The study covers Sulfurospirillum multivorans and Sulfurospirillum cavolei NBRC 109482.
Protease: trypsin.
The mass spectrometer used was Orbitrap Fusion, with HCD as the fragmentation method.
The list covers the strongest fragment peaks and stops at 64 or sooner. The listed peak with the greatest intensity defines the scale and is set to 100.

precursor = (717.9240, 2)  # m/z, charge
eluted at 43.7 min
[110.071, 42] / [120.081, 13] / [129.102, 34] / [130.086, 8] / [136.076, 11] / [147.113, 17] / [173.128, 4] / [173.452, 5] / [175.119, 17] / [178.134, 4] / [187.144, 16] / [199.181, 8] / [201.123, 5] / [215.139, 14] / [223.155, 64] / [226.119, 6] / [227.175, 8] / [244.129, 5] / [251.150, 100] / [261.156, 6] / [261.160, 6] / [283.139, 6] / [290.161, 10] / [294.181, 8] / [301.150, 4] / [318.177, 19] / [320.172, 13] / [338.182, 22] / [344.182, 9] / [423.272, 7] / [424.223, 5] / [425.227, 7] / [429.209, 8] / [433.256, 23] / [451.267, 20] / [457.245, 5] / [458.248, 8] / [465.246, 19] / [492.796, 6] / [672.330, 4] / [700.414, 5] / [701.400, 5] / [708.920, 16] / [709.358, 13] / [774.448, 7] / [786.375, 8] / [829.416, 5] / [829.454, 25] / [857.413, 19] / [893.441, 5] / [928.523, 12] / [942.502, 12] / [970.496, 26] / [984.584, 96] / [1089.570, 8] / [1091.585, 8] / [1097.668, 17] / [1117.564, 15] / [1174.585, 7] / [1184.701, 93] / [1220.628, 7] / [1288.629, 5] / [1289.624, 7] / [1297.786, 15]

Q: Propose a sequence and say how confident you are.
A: HLSLPLSAAEIKR (confident)

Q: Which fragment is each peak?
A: {"Imm-H": 110.071, "LS-CO internal": 173.128, "y1": 175.119, "LS internal": 201.123, "a2": 223.155, "b2": 251.150, "b3-H2O": 320.172, "b3": 338.182, "a4": 423.272, "b4-H2O": 433.256, "b4": 451.267, "y9++": 492.796, "p-H2O++": 708.920, "y7": 774.448, "y9": 984.584, "y10": 1097.668, "y11": 1184.701, "y12": 1297.786}
Likely also present: RGEESINALFGNK [z=2] - y1 147.113, y2 261.156, y3 318.177, y4 465.246, b6 672.330, b7 786.375, b8 857.413, b9 970.496, b10 1117.564, b11 1174.585, b12 1288.629